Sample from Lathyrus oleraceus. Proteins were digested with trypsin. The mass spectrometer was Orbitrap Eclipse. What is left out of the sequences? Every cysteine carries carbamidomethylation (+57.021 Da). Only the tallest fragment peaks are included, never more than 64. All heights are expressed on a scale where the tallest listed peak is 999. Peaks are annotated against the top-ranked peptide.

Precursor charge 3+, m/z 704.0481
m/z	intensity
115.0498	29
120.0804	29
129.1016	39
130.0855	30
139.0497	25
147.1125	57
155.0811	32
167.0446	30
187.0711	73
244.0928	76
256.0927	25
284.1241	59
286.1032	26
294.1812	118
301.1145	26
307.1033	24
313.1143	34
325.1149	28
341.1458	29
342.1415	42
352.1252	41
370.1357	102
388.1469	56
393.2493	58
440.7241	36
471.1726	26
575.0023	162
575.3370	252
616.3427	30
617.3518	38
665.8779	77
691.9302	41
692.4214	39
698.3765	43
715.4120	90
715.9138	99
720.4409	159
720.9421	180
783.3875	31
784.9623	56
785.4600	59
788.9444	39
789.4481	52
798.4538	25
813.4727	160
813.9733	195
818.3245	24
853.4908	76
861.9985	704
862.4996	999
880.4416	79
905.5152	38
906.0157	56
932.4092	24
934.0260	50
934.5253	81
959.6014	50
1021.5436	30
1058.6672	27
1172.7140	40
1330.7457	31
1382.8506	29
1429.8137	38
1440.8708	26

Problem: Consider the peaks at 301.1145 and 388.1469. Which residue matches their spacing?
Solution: The difference is 87.0324, which corresponds to serine (S), residue mass 87.0320.

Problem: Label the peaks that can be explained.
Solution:
147.1125  y1+ +K
294.1812  y2+ +F
393.2493  y3+ +V
959.6014  y8+
1058.6672  y9+ +V
1172.7140  y10+ +N
1382.8506  y12+ +PL
691.9302  y12++
720.4409  y13++ +G
784.9623  y14++ +E
813.4727  y15++ +G
861.9985  y16++ +P
905.5152  y17++ +S
934.0260  y18++ +G
115.0498  b2+ +GG
244.0928  b3+ +E
301.1145  b4+ +G
388.1469  b5+ +S
129.1016  y1-H2O+
130.0855  y1-NH3+
853.4908  y16-NH3++
370.1357  b5-H2O+
698.3765  p-NH3+++
284.1241  internal-PGE
341.1458  internal-PGEG
120.0804  imm. F
720.9421  y13++ 13C
785.4600  y14++ 13C
813.9733  y15++ 13C
862.4996  y16++ 13C
906.0157  y17++ 13C
934.5253  y18++ 13C

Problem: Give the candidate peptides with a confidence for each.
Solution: GGEGSPGEGPLNVTRPLVVFK
ID confidence: 99%
Alternatives: n/a

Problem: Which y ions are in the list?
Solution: y1, y2, y3, y8, y9, y10, y12, y13, y14, y15, y16, y17 and y18.

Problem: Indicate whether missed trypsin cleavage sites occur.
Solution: Zero missed sites.

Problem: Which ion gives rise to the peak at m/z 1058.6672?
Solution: Ion y9+ is the peak at m/z 1058.6672: the last 9 residues (VTRPLVVFK), charge 1+.

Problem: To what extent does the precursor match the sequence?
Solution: Computed m/z 704.0479, giving +0.3 ppm error.